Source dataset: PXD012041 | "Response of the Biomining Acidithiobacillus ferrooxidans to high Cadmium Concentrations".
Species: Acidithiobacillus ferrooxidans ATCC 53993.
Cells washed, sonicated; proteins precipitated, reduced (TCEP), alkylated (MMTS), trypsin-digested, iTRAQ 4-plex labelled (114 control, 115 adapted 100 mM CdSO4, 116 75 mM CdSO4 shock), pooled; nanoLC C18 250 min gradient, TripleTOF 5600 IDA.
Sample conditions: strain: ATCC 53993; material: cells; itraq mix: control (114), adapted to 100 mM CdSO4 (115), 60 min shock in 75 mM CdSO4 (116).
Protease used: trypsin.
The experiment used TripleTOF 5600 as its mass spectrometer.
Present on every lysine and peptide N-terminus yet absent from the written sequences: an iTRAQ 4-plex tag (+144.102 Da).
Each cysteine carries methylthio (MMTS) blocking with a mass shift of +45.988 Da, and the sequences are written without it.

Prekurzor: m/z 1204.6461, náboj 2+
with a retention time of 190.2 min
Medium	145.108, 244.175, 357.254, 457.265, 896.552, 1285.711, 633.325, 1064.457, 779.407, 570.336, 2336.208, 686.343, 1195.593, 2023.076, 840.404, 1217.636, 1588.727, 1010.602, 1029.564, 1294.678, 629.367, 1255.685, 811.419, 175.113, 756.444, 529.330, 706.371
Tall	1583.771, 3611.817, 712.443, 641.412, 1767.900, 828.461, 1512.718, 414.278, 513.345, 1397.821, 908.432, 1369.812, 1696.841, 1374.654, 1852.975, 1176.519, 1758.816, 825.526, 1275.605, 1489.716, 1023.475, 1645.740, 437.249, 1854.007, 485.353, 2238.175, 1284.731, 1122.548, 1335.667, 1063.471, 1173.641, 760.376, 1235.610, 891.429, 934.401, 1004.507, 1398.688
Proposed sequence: VLGVQALANYIVDEVQDVYR - 99%
PTMs: only the fixed ones | Elemental formula: C106[13C]3H174N27[15N]O33 | Matched intensity: 47% | Bond coverage: 15 of 19 | Species: Acidithiobacillus ferrooxidans | Neutral mass: 2407.278 Da | Residues the ladder does not order: V15-D17, V18-R20
Peak assignments:
437.249 y3
779.407 y6
908.432 y7
1023.475 y8
1122.548 y9
1235.610 y10
1398.688 y11
1512.718 y12
1583.771 y13
1696.841 y14
1767.900 y15
244.175 b1
357.254 b2
414.278 b3
513.345 b4
641.412 b5
712.443 b6
825.526 b7
896.552 b8
1010.602 b9
891.429 y7-NH3
1217.636 y10-H2O
840.404 y14-NH3(2+)
485.353 a4
145.108 whole tag